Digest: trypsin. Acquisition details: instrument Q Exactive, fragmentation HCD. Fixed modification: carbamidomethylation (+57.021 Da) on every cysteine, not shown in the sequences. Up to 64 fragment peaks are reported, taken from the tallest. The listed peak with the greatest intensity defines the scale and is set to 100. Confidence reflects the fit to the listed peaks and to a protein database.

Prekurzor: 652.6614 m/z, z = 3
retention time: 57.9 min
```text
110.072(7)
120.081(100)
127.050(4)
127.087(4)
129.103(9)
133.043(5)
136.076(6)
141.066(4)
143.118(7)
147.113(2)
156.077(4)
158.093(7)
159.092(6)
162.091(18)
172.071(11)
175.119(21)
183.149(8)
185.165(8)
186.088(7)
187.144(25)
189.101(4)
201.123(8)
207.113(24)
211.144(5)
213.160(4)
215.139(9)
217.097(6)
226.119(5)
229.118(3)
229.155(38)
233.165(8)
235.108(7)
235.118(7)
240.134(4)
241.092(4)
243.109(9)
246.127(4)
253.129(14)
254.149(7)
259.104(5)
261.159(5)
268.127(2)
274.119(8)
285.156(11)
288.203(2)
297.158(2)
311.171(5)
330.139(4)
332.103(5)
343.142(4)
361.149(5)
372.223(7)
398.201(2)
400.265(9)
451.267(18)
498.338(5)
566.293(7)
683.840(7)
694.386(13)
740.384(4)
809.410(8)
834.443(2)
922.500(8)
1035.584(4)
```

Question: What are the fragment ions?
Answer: 120.081 = F immonium; 133.043 = C(cam) immonium; 136.076 = Y immonium; 158.093 = y1-NH3; 172.071 = GN internal; 175.119 = y1; 186.088 = NA internal; 201.123 = LD-CO internal; 207.113 = a2; 217.097 = b2-H2O; 229.118 = LD internal; 235.108 = b2; 243.109 = GNA internal; 274.119 = b3-H2O; 285.156 = LGN internal; 288.203 = y2; 332.103 = GNC internal; 451.267 = y3; 566.293 = y4; 683.840 = y11++; 694.386 = y5; 740.384 = y12++; 809.410 = y6; 922.500 = y7; 1035.584 = y8

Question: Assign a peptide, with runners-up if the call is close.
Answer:
#1 SFGNALGNCILDKDYLR, 99%

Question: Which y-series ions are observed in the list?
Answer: y1, y2, y3, y4, y5, y6, y7, y8, y11 and y12.

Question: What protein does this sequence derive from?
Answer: DNA repair protein RAD52 homolog (RAD52, P43351), residues 157 to 173.

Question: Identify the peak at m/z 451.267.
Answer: What appears at m/z 451.267 is y3, namely the last 3 residues (YLR), charge 1+.